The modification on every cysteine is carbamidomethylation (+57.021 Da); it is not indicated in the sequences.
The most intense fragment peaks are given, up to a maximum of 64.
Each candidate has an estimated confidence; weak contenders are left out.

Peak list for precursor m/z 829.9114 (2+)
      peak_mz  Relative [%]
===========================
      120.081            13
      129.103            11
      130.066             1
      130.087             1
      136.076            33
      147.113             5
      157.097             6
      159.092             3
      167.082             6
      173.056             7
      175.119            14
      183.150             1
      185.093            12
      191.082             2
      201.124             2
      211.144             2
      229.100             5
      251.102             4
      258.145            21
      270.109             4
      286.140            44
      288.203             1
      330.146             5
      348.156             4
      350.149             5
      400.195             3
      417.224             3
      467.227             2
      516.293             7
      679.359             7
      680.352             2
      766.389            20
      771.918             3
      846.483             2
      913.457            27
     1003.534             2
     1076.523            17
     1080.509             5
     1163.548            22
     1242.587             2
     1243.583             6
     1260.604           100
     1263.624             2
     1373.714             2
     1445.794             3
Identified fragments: y1 at 175.12; y3 at 417.22; y4 at 516.29; y5 at 679.36; y6 at 766.39; y7 at 913.46; y8 at 1076.52; y9 at 1163.55; y10 at 1260.60; b2 at 173.06; b3 at 286.14; b11 at 1242.59; y3-NH3 at 400.20; y10-NH3 at 1243.58; a3 at 258.15; internal PS-CO at 157.10; internal PS-H2O at 167.08; internal LP-CO at 183.15; internal PS at 185.09; internal LP at 211.14; internal SY at 251.10; internal PSY-H2O at 330.15; internal PSY at 348.16; Imm-F at 120.08; Imm-Y at 136.08
Plausible peptides:
  DGLLPSYFSYVNQR, high
Modifications: none | Error: -1.1 ppm | Intensity explained: 86% | Bond coverage: 11 of 13 | Precursor neutral mass: 1657.808 Da

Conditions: This one is from Arabidopsis thaliana. The sample: strain: Col-0; material: roots; treatment: naphthyl acetic acid; dose: 5 µM; time: 3 days after treatment (17 days growth); medium: 0.3x Murashige and Skoog, 1% sucrose, liquid; extract: anti-GFP co-immunoprecipitation of crosslinked microsomes. Peptides were generated by digestion with trypsin. Run on Q Exactive.